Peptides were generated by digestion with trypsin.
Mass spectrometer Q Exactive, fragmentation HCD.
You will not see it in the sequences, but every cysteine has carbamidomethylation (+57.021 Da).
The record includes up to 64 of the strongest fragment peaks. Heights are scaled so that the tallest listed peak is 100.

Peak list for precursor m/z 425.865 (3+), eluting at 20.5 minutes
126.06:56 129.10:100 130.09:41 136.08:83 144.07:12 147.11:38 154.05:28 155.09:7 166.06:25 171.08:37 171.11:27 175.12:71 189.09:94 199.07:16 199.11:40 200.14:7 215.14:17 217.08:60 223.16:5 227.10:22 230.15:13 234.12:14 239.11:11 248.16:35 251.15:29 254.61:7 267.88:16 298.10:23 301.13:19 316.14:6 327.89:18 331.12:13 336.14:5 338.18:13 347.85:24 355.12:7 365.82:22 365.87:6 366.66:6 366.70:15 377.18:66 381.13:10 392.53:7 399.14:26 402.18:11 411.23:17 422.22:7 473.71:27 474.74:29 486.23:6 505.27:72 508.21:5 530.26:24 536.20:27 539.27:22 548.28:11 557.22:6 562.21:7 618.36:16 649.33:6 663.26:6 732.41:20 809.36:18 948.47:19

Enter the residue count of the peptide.
A total of 10 residues.

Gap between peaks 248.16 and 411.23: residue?
Gap 163.07: tyrosine (Y), residue mass 163.06.

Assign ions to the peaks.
{"129.10": "y1-H2O", "130.09": "y1-NH3", "136.08": "immonium Y", "147.11": "y1", "189.09": "a2", "199.07": "b2-H2O", "217.08": "b2", "230.15": "y2-H2O", "248.16": "y2", "316.14": "y7^3+", "381.13": "HCT-H2O internal", "399.14": "HCT internal", "402.18": "THY internal", "411.23": "y3", "473.71": "y7^2+", "530.26": "y8^2+", "536.20": "HCTH internal", "548.28": "y4", "562.21": "CTHY internal", "649.33": "y5", "809.36": "y6"}

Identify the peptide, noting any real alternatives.
SEIHCTHYTK
Confidence: 0.99
Looks chimeric with: TPESENIKSDR (3+, m/z 425.88): y1 175.12, b2 199.11, y3 377.18, y4 505.27, y5 618.36, y8 948.47